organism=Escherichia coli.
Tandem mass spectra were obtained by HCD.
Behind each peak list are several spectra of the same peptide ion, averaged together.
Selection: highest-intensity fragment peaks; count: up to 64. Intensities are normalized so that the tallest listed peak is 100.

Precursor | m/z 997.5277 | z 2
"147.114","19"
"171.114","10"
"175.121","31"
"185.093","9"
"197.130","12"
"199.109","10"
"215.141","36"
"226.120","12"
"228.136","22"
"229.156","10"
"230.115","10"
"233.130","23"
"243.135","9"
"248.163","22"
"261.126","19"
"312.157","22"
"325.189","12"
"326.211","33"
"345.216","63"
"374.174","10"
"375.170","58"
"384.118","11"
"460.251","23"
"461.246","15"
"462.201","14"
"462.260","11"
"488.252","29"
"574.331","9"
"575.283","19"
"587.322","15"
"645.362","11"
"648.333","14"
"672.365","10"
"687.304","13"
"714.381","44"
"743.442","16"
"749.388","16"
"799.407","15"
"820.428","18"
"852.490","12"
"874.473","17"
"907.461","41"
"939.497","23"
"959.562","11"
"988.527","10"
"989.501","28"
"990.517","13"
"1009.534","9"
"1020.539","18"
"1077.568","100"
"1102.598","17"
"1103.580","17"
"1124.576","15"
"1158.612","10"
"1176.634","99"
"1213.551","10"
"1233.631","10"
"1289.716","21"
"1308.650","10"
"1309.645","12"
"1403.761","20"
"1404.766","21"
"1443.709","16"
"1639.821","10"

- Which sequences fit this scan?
  EISP(me2)YSIVGLSATWDVTK (99%)

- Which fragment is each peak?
  m/z 1077.568: y10+
m/z 1176.634: y11+
m/z 907.461: y8+
m/z 215.141: a2+
m/z 326.211: int ISP(me2)
m/z 248.163: y2+
m/z 312.157: b3-H2O+
m/z 1289.716: y12+
m/z 147.114: y1+
m/z 820.428: y7+
m/z 1020.539: y9+
m/z 749.388: y6+
m/z 648.333: y5+
m/z 645.362: y12++
m/z 462.260: y4+
m/z 988.527: p-H2O++
m/z 1158.612: y11-H2O+
m/z 243.135: b2+

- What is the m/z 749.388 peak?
  m/z 749.388 is labelled y6+, which refers to the last 6 residues (TWDVTK), charge 1+.